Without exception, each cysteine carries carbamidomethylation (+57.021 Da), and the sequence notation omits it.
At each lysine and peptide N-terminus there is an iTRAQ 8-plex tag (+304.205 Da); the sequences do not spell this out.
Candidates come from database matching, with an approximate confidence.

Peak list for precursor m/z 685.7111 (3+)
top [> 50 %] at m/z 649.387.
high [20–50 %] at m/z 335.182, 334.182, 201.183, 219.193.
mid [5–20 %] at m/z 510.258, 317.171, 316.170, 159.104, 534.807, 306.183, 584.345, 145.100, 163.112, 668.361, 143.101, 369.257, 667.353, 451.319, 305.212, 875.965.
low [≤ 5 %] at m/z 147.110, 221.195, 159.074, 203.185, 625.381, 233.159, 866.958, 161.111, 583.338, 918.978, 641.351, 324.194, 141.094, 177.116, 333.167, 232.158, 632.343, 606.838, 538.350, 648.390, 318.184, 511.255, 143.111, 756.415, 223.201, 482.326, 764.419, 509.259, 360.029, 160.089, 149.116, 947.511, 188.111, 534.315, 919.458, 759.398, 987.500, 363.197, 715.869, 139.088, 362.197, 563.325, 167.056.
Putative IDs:
#1 KSEDGSSMSSK	high
Modified residues: only the fixed ones
Theoretical neutral mass: 2054.1082 Da
Precursor mass error: +1.6 ppm
Explained intensity: 11%
Backbone bonds with an ion: 8 of 10
Protein match: SHSP domain-containing protein (C7M84_023547, A0A3R7PUW0)
Position in protein: 124-134
Precursor neutral mass: 2054.111 Da
Order taken from the database: S2-D4
Peak annotations: {"305.212": "whole tag", "369.257": "b1²⁺", "451.319": "y1", "534.807": "b4²⁺", "538.350": "y2", "563.325": "b5²⁺", "606.838": "b6²⁺", "625.381": "y3", "641.351": "b7-H2O²⁺", "715.869": "b8²⁺", "756.415": "y4", "759.398": "b9²⁺", "987.500": "y7"}

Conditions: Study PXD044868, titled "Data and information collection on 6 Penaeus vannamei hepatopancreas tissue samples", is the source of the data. The sample was sourced from Penaeus vannamei. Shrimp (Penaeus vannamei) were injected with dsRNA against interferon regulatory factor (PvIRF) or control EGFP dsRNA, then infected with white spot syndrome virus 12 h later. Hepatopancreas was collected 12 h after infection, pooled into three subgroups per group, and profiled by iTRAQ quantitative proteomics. Conditions of this sample: material: hepatopancreas; treatment: white spot syndrome virus infection; time: 12 h post infection. For digestion, trypsin was used. What were the spectra measured on? Q Exactive HF.